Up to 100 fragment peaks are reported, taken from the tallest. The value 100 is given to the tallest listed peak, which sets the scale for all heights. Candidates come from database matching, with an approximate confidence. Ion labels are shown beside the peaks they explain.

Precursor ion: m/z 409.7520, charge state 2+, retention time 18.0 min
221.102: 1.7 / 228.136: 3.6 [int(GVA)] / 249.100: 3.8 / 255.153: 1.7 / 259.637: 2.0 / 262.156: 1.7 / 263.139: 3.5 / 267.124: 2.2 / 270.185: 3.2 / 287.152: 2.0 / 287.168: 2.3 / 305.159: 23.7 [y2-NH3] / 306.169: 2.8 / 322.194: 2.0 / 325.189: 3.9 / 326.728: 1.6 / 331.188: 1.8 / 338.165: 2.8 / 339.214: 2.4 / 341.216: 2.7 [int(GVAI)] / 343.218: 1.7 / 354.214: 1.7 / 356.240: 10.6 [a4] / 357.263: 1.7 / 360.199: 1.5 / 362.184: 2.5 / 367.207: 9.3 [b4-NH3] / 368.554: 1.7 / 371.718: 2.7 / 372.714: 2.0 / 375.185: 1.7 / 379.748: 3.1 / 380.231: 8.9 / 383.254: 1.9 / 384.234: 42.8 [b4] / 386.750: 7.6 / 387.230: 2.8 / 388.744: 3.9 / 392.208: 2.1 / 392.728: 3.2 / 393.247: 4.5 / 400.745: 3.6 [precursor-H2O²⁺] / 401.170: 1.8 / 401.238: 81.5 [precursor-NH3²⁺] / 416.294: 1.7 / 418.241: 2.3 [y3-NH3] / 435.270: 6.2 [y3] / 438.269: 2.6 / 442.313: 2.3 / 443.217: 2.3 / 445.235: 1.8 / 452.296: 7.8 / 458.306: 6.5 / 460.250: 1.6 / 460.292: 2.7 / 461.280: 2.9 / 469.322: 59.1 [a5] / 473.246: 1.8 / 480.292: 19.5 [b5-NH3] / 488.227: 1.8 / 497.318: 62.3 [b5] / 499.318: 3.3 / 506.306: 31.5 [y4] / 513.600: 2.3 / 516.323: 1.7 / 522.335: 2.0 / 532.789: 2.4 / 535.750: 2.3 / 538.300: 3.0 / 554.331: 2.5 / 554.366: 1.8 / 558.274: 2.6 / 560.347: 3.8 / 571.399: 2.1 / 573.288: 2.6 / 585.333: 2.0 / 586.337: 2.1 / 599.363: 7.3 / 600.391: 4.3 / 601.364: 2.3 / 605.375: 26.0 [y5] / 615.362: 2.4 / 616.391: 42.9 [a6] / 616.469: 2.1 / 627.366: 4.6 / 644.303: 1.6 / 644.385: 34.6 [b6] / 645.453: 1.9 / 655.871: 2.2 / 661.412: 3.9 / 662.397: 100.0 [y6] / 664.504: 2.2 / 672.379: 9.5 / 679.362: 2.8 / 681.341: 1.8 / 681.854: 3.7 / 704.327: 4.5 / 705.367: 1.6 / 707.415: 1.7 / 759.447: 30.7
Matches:
* RGVAIFR (prob. 99%)
Modified residues: none; Calculated mass: 817.4923 Da; Precursor mass error: -3.4 ppm; Explained intensity: 68%; Bond coverage: 6 of 6; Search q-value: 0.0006

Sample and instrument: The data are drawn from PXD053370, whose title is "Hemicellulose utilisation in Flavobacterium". The sample is from Flavobacterium sp. F52. Recorded for this sample: strain: DSM2064 (UW101); material: whole cells; medium: minimal A medium with glucose. Proteins were digested with trypsin. MS instrument: Orbitrap Fusion.